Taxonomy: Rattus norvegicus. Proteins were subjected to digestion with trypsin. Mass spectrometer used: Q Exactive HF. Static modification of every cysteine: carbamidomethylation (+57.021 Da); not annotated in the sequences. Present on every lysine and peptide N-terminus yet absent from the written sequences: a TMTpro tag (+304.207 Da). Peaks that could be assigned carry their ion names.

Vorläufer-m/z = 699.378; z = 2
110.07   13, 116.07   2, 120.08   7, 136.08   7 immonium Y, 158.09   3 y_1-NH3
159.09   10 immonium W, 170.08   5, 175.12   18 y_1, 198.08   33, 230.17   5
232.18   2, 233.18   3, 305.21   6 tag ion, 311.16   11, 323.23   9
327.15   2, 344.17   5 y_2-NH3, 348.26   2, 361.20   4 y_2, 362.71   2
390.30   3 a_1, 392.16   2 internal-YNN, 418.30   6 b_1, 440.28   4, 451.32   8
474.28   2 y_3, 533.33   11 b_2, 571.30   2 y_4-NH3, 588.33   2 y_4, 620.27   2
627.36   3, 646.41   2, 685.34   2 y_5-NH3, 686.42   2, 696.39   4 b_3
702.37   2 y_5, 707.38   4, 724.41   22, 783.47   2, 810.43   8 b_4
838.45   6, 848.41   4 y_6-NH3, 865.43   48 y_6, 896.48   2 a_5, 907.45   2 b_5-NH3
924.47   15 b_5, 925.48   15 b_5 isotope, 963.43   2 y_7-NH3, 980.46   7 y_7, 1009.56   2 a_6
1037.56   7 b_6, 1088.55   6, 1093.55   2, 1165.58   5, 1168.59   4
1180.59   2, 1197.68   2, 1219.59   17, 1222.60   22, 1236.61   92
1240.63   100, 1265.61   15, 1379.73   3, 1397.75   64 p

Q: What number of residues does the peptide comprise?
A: A total of 8 residues.

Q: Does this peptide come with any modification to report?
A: None.

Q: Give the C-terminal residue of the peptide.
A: Arginine (R).

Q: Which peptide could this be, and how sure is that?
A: LDYNNLWR - 99%

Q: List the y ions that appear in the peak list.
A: y1, y2, y3, y4, y5, y6 and y7.